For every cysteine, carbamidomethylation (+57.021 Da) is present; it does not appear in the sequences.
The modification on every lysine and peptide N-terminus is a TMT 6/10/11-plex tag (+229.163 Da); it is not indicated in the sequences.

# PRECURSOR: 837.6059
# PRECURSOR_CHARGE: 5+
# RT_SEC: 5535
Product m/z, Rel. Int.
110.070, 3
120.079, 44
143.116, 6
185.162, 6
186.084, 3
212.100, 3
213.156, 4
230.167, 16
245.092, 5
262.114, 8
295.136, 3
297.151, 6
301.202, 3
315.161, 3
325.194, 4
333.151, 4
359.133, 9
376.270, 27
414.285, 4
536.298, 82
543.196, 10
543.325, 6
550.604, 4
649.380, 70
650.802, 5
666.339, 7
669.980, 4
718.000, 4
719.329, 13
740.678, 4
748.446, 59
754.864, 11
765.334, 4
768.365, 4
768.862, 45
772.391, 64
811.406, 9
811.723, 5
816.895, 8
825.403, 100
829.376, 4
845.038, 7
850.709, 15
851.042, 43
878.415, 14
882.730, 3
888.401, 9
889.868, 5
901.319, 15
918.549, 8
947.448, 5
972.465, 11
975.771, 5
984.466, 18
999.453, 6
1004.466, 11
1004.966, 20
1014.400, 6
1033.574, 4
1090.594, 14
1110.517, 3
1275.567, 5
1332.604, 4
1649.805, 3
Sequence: ALENDPDCRHVIPM[+15.9949]NPNTDDLFNAVGDGIVLCK
Probability correct: 99%
Modified residues: oxidation on M14; Calculated mass: 4183.0542 Da; Error: -14.6 ppm; Backbone bonds with an ion: 20 of 32; Protein match: Plastin-2 (Lcp1, Q61233); Taxon: Mus musculus; Precursor neutral mass: 4182.993 Da; Order not shown by the fragments: N4-D5, P6-D7, C8-R9, P13-M14, P16-D20, F22-V25, G28-I29
Marked peaks: 376.270: y1; 536.298: y2; 649.380: y3; 325.194: y3++; 748.446: y4; 918.549: y6; 1033.574: y7; 1090.594: y8; 301.202: b1; 414.285: b2; 543.325: b3; 772.391: b5; 984.466: b7; 650.802: b9++; 719.329: b10++; 768.862: b11++; 1649.805: b12; 825.403: b12++; 550.604: b12+++; 947.448: b14++; 1004.466: b15++; 669.980: b15+++; 1275.567: b20++; 850.709: b20+++; 888.401: b21+++; 816.895: b12-NH3++; 185.162: internal VI-CO; 186.084: internal NA; 212.100: internal NP; 213.156: internal VI; 245.092: internal PM[+15.9949]; 262.114: internal FN; 333.151: internal FNA; 359.133: internal PM[+15.9949]N; 543.196: internal PNTDD; 765.334: internal PDCRHV; 110.070: imm H; 120.079: imm F; 230.167: cleaved tag; 851.042: b20+++ isotope; 1004.966: b15++ isotope

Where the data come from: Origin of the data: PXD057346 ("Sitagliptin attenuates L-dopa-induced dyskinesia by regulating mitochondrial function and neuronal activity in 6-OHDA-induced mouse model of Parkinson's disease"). The sample was obtained from Mus musculus. Sample conditions: run type: fraction series; material: striatum; mixed conditions: vehicle + L-dopa and sitagliptin + L-dopa; fraction: fraction 01. Proteolysis: trypsin. The peptide ions were fragmented by HCD; the mass spectrometer was Orbitrap Exploris 240.